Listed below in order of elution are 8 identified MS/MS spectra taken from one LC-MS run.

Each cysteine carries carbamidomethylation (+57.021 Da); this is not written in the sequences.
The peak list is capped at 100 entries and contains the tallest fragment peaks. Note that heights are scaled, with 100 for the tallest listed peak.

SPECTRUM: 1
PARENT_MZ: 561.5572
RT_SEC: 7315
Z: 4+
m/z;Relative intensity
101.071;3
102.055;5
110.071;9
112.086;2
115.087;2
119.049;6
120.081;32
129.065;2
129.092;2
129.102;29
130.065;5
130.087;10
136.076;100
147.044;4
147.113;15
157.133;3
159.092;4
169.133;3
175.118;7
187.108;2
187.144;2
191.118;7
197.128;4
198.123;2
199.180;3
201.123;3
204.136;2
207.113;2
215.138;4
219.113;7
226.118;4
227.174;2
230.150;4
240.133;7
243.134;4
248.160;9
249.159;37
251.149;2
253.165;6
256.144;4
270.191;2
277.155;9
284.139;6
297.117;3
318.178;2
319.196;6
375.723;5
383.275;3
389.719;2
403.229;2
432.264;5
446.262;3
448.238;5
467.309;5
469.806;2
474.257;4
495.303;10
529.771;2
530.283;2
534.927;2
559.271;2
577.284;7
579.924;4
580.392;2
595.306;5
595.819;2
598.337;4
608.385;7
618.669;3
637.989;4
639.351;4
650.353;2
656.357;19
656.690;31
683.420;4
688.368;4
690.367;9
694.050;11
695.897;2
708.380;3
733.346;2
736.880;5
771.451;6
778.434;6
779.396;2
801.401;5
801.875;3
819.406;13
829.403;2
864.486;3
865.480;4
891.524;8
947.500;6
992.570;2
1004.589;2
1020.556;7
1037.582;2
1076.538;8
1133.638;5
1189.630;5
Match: YLIRPQPWLEKEIEEATK
Confidence: 0.99
Marked peaks: 101.071 [immonium Q] | 102.055 [immonium E] | 112.086 [immonium R-NH3] | 129.102 [y1-H2O+] | 130.087 [y1-NH3+] | 136.076 [immonium Y] | 147.113 [y1+] | 159.092 [immonium W] | 198.123 [internal PQ-CO] | 199.180 [internal LI-CO] | 215.138 [internal LE-CO] | 226.118 [internal PQ] | 227.174 [internal LI] | 230.150 [y2-H2O+] | 243.134 [internal LE] | 248.160 [y2+] | 249.159 [a2+] | 256.144 [internal PW-CO] | 270.191 [internal IR] | 277.155 [b2+] | 284.139 [internal PW] | 319.196 [y3+] | 383.275 [internal LIR] | 448.238 [y4+] | 474.257 [y8++] | 495.303 [internal IRPQ] | 529.771 [y9-H2O++] | 559.271 [y5-H2O+] | 577.284 [y5+] | 618.669 [y15+++] | 656.357 [y16+++] | 656.690 [y16+++ iso1] | 688.368 [y11++] | 690.367 [y6+] | 694.050 [y17+++] | 736.880 [y12++] | 771.451 [b6+] | 801.401 [y7-H2O+] | 819.406 [y7+] | 947.500 [y8+] | 1076.538 [y9+] | 1189.630 [y10+]

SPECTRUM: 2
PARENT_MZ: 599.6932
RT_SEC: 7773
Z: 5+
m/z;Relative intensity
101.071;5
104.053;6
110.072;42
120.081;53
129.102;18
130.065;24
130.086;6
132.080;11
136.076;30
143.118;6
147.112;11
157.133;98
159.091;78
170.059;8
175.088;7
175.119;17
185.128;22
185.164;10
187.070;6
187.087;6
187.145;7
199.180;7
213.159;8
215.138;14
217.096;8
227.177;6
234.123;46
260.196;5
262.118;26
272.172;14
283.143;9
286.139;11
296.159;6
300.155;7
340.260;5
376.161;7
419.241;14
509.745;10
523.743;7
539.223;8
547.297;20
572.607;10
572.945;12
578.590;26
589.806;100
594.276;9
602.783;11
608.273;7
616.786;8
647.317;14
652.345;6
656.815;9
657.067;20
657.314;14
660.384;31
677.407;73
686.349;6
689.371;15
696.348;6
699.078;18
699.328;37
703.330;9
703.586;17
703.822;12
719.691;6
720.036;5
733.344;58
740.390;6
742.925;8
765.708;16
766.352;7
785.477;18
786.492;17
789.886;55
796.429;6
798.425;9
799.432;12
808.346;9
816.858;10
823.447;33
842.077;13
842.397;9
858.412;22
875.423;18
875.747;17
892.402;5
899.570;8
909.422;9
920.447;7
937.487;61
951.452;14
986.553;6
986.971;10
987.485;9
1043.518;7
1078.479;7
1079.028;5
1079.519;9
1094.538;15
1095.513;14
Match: ALWTNDHALAWHLGDDFRADSVAWAR
Confidence: 0.99
Marked peaks: 110.072 [immonium H] | 120.081 [immonium F] | 157.133 [a2+] | 159.091 [immonium W] | 175.119 [y1+] | 185.128 [b2+] | 286.139 [internal LGD] | 572.607 [y15+++] | 572.945 [y15+++ iso1] | 589.806 [y10++] | 647.317 [y11++] | 689.371 [y6+] | 719.691 [y19+++] | 733.344 [y13++] | 789.886 [y14++] | 842.397 [b15-H2O++] | 858.412 [y15++] | 875.423 [y8+] | 892.402 [b8-NH3+] | 909.422 [b8+] | 951.452 [y16++] | 986.971 [y17++] | 1043.518 [y18++] | 1079.028 [y19++]

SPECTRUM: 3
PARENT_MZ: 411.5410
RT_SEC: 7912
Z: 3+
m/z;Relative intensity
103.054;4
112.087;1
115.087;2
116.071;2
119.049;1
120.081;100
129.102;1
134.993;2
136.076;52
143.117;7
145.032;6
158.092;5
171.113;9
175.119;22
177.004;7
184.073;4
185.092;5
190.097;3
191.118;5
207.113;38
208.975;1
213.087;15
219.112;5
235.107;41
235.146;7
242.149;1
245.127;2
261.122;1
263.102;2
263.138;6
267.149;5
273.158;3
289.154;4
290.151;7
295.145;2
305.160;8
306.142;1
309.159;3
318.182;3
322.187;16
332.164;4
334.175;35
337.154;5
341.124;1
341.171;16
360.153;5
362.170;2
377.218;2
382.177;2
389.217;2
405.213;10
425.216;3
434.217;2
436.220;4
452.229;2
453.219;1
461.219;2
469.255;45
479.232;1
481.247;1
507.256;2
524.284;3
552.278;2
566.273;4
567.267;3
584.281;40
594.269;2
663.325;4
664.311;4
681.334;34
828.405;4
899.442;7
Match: AYVAFPDFFR
Confidence: 0.99
Marked peaks: 112.087 [immonium R-NH3] | 120.081 [immonium F] | 136.076 [immonium Y] | 143.117 [internal VA-CO] | 158.092 [y1-NH3+] | 171.113 [internal VA] | 175.119 [y1+] | 185.092 [internal PD-CO] | 191.118 [internal AF-CO] | 207.113 [a2+] | 213.087 [internal PD] | 219.112 [internal AF] | 235.107 [b2+] | 245.127 [internal FP] | 263.102 [internal DF] | 263.138 [internal YV] | 267.149 [internal FF-CO] | 295.145 [internal FF] | 305.160 [y2-NH3+] | 318.182 [internal VAF] | 322.187 [y2+] | 332.164 [y5-H2O++] | 334.175 [b3+] | 341.171 [y5++] | 360.153 [internal FPD] | 377.218 [a4+] | 405.213 [b4+] | 452.229 [y3-NH3+] | 469.255 [y3+] | 481.247 [internal YVAF] | 524.284 [a5+] | 552.278 [b5+] | 566.273 [y4-H2O+] | 584.281 [y4+] | 663.325 [y5-H2O+] | 664.311 [y5-NH3+] | 681.334 [y5+] | 828.405 [y6+] | 899.442 [y7+]

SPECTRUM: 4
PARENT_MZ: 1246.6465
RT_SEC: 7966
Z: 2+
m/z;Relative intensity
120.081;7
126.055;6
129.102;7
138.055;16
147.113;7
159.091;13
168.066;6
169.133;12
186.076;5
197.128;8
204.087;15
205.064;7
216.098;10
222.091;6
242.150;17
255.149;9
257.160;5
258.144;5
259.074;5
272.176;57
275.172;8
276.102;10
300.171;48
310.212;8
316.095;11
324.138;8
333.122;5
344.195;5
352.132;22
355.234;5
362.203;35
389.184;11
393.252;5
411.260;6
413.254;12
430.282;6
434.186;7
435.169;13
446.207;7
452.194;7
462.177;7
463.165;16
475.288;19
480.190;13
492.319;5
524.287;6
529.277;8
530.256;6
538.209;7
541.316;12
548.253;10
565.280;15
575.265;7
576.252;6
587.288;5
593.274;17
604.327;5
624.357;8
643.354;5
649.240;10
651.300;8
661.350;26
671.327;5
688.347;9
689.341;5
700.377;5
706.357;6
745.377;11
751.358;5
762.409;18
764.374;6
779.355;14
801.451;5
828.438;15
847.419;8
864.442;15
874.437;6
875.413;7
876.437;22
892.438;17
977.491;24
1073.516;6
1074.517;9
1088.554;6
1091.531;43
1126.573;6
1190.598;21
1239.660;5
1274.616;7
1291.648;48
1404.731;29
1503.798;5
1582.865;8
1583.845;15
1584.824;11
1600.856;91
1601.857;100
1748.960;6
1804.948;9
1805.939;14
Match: WILQM[Oxidation]GFPVITVNTNTGEISQK
Confidence: 0.99
Marked peaks: 120.081 [immonium F] | 129.102 [y1-H2O+] | 147.113 [y1+] | 159.091 [immonium W] | 169.133 [internal PV-CO] | 197.128 [internal PV] | 205.064 [internal M[Oxidation]G] | 216.098 [internal NT] | 242.150 [internal LQ] | 257.160 [y2-H2O+] | 258.144 [y2-NH3+] | 272.176 [a2+] | 275.172 [y2+] | 276.102 [internal QM[Oxidation]] | 300.171 [b2+] | 310.212 [internal PVI] | 333.122 [internal QM[Oxidation]G] | 344.195 [y3-H2O+] | 352.132 [internal M[Oxidation]GF] | 355.234 [internal ILQ] | 362.203 [y3+] | 389.184 [internal LQM[Oxidation]] | 411.260 [internal PVIT] | 413.254 [b3+] | 446.207 [internal LQM[Oxidation]G] | 475.288 [y4+] | 480.190 [internal QM[Oxidation]GF] | 524.287 [b4-NH3+] | 541.316 [b4+] | 587.288 [y11-NH3++] | 604.327 [y5+] | 661.350 [y6+] | 671.327 [b5-NH3+] | 688.347 [b5+] | 745.377 [b6+] | 828.438 [b7-CH4SO+] | 864.442 [a7+] | 874.437 [b7-H2O+] | 875.413 [b7-NH3+] | 876.437 [y8+] | 892.438 [b7+] | 977.491 [y9+] | 1073.516 [y10-H2O+] | 1074.517 [y10-NH3+] | 1088.554 [b9+] | 1091.531 [y10+] | 1190.598 [y11+] | 1274.616 [y12-NH3+] | 1291.648 [y12+] | 1404.731 [y13+] | 1503.798 [y14+] | 1600.856 [y15+] | 1601.857 [y15+ iso1] | 1804.948 [y17+] | 1805.939 [y17+ iso1]

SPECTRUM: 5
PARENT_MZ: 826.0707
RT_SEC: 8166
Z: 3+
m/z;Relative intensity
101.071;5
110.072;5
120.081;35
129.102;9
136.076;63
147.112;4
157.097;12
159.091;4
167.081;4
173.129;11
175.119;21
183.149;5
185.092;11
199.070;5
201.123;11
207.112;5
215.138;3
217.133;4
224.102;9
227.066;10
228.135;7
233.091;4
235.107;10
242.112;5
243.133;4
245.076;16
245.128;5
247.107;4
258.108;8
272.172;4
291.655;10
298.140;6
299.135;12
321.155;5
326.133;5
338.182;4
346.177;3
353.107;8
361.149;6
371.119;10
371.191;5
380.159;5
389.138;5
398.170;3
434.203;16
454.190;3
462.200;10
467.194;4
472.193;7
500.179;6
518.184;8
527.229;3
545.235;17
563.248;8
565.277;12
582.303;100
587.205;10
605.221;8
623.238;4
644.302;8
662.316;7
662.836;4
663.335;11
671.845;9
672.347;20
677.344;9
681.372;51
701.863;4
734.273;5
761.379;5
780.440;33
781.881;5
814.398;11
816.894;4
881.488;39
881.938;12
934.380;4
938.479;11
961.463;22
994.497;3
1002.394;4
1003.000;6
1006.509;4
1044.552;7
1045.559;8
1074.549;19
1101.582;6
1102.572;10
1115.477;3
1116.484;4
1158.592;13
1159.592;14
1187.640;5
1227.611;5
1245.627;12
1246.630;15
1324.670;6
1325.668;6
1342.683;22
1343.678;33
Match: EDVQELLSCTNIIFHCAATVR
Confidence: 0.99
Marked peaks: 101.071 [immonium Q] | 110.072 [immonium H] | 120.081 [immonium F] | 175.119 [y1+] | 227.066 [b2-H2O+] | 245.076 [b2+] | 326.133 [b3-H2O+] | 454.190 [b4-H2O+] | 677.344 [y6+] | 701.863 [y12++] | 781.881 [y13++] | 814.398 [y7+] | 881.938 [y15++] | 938.479 [y16++] | 961.463 [y8+] | 994.497 [y17-NH3++] | 1003.000 [y17++] | 1074.549 [y9+] | 1187.640 [y10+]

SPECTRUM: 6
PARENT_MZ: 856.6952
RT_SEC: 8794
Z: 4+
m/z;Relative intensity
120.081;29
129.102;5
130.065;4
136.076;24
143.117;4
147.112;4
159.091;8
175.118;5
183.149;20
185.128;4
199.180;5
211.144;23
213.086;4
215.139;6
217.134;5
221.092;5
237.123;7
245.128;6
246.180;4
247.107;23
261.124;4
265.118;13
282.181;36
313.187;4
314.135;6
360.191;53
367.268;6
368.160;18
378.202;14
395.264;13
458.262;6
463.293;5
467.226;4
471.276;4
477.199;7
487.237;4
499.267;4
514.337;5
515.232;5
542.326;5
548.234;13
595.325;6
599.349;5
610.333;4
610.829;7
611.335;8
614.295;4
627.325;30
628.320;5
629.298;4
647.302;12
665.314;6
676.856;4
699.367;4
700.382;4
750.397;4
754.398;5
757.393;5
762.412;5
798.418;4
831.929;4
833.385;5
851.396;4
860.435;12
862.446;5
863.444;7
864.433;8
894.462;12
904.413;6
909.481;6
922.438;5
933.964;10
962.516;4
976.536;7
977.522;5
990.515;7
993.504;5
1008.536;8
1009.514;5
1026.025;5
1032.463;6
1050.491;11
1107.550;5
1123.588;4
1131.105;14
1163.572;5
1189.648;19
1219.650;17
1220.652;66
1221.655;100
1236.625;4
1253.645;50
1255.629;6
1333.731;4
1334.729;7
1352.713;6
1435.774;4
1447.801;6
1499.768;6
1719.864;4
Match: ETTYAVWAAGIPLALFGYFVPYVHLM[Oxidation]NHVK
Confidence: 0.99
Marked peaks: 120.081 [immonium F] | 129.102 [y1-H2O+] | 136.076 [immonium Y] | 147.112 [y1+] | 159.091 [immonium W] | 213.086 [b2-H2O+] | 246.180 [y2+] | 282.181 [internal PLA] | 313.187 [internal AAGI] | 314.135 [b3-H2O+] | 360.191 [internal VPY] | 368.160 [internal FGY] | 395.264 [internal IPLA] | 467.226 [internal GYFV] | 477.199 [b4-H2O+] | 515.232 [internal FGYF] | 548.234 [b5-H2O+] | 595.325 [y10-CH4SO++] | 610.333 [internal PYVHL] | 627.325 [y10++] | 647.302 [b6-H2O+] | 665.314 [b6+] | 676.856 [y11++] | 750.397 [y12++] | 754.398 [y19+++] | 757.393 [y6+] | 831.929 [y13++] | 833.385 [b7-H2O+] | 851.396 [b7+] | 860.435 [y14++] | 894.462 [y7+] | 904.413 [b8-H2O+] | 922.438 [b8+] | 933.964 [y15++] | 990.515 [y16++] | 1026.025 [y17++] | 1032.463 [b10-H2O+] | 1050.491 [b10+] | 1131.105 [y19++] | 1163.572 [b11+] | 1189.648 [y10-CH4SO+] | 1236.625 [y10-NH3+] | 1253.645 [y10+] | 1352.713 [y11+] | 1435.774 [y12-CH4SO+] | 1499.768 [y12+] | 1719.864 [y14+]

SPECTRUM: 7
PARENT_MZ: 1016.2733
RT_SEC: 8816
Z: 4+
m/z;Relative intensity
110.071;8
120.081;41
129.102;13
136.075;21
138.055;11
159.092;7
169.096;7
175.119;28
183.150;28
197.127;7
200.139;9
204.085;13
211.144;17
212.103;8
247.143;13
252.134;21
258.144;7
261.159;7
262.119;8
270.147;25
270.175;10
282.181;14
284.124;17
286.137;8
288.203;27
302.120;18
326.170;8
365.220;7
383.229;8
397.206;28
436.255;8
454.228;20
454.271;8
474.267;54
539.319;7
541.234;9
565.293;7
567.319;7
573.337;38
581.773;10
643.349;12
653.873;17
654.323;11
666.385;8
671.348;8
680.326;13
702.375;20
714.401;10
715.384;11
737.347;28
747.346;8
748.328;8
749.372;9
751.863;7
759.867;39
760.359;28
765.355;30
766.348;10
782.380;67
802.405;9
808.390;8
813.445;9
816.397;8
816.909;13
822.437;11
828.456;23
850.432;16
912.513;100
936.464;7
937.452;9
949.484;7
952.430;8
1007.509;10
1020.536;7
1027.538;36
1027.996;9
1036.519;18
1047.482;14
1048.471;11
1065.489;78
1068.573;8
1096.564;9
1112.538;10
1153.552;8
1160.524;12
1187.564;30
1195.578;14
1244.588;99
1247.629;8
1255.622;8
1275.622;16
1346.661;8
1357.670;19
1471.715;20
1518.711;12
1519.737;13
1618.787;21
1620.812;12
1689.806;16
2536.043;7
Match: LGPNSGQQPGEPLADGLVFLPATLAFNLGCDPLEVGELR
Confidence: 0.99
Marked peaks: 120.081 [immonium F] | 169.096 [internal PA] | 175.119 [y1+] | 183.150 [internal PL-CO] | 211.144 [internal PL] | 212.103 [internal PN] | 247.143 [internal VF] | 261.159 [internal FL] | 262.119 [internal FN] | 282.181 [internal PLA] | 284.124 [internal PGE] | 286.137 [internal DGL] | 288.203 [y2+] | 326.170 [internal DPL] | 383.229 [internal LPAT] | 397.206 [internal GEPL] | 454.228 [internal PLADG] | 474.267 [y4+] | 565.293 [internal PGEPLA] | 573.337 [y5+] | 654.323 [b7+] | 702.375 [y6+] | 765.355 [b8-NH3+] | 782.380 [b8+] | 912.513 [y8+] | 936.464 [b10+] | 949.484 [y36++++] | 1027.538 [y9+] | 1027.996 [y19-NH3++] | 1036.519 [y19++] | 1047.482 [b11-H2O+] | 1048.471 [b11-NH3+] | 1065.489 [b11+] | 1187.564 [y10+] | 1244.588 [y11+] | 1247.629 [a13+] | 1275.622 [b13+] | 1346.661 [b14+] | 1357.670 [y12+] | 1471.715 [y13+] | 1518.711 [b16+] | 1618.787 [y14+] | 1689.806 [y15+]

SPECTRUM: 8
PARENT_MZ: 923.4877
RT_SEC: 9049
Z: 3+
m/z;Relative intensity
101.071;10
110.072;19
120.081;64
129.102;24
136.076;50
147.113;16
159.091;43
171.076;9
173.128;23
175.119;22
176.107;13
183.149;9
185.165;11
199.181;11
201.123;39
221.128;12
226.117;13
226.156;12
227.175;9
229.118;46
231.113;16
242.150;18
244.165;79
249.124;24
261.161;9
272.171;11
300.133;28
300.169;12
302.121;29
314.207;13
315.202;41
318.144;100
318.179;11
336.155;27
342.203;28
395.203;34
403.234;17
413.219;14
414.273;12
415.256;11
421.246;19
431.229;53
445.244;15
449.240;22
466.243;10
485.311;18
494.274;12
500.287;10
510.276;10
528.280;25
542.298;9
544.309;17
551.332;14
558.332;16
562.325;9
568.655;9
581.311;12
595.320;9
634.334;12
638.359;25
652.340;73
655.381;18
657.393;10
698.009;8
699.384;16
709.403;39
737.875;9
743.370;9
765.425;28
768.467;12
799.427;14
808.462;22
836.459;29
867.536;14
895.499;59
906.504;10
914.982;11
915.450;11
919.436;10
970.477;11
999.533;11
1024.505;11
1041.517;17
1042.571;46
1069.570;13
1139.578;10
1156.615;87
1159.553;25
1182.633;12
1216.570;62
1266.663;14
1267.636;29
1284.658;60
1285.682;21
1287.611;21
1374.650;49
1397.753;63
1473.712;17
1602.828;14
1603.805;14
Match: EVLWPLPAYLLVSAGCYALGTVGYR
Confidence: 0.99
Marked peaks: 136.076 [immonium Y] | 159.091 [immonium W] | 175.119 [y1+] | 201.123 [a2+] | 229.118 [b2+] | 242.150 [internal ALG] | 314.207 [a3+] | 342.203 [b3+] | 395.203 [y3+] | 445.244 [internal LPAY] | 494.274 [y4+] | 500.287 [a4+] | 528.280 [b4+] | 542.298 [internal PLPAY] | 558.332 [internal PAYLL] | 595.320 [y5+] | 634.334 [y6-H2O+] | 652.340 [y6+] | 655.381 [internal PLPAYL] | 657.393 [internal PAYLLV] | 765.425 [y7+] | 836.459 [y8+] | 906.504 [b8+] | 999.533 [y9+] | 1069.570 [b9+] | 1159.553 [y10+] | 1216.570 [y11+] | 1287.611 [y12+] | 1374.650 [y13+] | 1473.712 [y14+]

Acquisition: Sample: Mus musculus. Experimental condition: genotype: wild type; material: intestine; extract: integral membrane fraction (carbonate-extracted); time: adult. Proteins were cut into peptides with trypsin.